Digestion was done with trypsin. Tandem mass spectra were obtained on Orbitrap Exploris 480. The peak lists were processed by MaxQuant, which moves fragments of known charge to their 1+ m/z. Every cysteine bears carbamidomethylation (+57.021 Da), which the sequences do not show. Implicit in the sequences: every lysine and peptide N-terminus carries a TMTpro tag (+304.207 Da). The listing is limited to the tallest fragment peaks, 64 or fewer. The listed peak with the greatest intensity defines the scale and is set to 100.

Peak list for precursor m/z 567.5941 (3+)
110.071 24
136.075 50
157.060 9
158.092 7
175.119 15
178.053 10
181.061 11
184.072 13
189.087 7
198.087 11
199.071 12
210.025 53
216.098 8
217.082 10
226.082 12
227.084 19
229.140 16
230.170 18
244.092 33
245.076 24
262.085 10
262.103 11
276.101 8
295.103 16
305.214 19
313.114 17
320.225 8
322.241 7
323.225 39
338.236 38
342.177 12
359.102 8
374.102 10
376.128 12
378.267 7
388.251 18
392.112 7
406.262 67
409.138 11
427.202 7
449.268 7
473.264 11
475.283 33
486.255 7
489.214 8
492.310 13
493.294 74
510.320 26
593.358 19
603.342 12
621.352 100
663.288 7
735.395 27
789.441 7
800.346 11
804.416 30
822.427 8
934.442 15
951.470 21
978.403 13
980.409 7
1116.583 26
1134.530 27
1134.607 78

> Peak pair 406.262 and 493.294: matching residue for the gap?
Delta = 87.032; match: serine (S) (residue mass 87.032).

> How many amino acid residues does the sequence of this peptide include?
It has 12 residues.

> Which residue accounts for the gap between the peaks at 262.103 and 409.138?
The peaks are 147.035 apart, matching methionine (M) with oxidation with residue mass 147.035.

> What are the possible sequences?
TSQNSELNNM(ox)QD, very strong

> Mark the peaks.
244.092  y2-H2O
245.076  y2-NH3
262.103  y2
305.214  intact tag
342.177  int LNN
376.128  int NNM(ox)
378.267  a1
392.112  y3-NH3
406.262  b1
409.138  y3
475.283  b2-H2O
489.214  int LNNM(ox)
493.294  b2
593.358  a3
603.342  b3-H2O
621.352  b3
735.395  b4
804.416  b5-H2O
822.427  b5
934.442  b6-NH3
951.470  b6

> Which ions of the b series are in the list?
b1, b2, b3, b4, b5 and b6.

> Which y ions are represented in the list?
y2 and y3.

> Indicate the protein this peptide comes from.
Keratin, type II cytoskeletal 2 epidermal (KRT2, P35908, Homo sapiens), residues 248 to 259.

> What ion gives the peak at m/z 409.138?
At m/z 409.138 the ion is y3, which denotes the last 3 residues (MQD), charge 1+.